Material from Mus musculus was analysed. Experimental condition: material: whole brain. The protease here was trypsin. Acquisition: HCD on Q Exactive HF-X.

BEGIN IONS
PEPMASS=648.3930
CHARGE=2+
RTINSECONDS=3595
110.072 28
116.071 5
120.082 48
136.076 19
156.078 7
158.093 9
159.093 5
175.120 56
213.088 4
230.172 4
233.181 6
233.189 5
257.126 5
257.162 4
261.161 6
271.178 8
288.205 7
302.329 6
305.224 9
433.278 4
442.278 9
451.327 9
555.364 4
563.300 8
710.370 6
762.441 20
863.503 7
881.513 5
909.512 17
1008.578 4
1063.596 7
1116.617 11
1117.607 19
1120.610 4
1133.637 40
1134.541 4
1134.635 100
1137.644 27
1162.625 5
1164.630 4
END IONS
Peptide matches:
1) (tmtpro)-QTDLFVLR | 95%
Elemental formula: C53[13C]7H99N13[15N]2O16
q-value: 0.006
Source protein: T-cell immunomodulatory protein (Itfg1, Q99KW9)
Residues: 60-67
Species: Mus musculus
Neutral mass: 1294.771 Da
Residues whose order the peaks leave open: T2-L4
Peak identities: {"120.082": "Imm-F", "158.093": "y1-NH3", "175.120": "y1", "271.178": "y2-NH3", "288.205": "y2", "433.278": "b1", "762.441": "b4", "863.503": "y7", "881.513": "a5", "909.512": "b5", "1008.578": "b6"}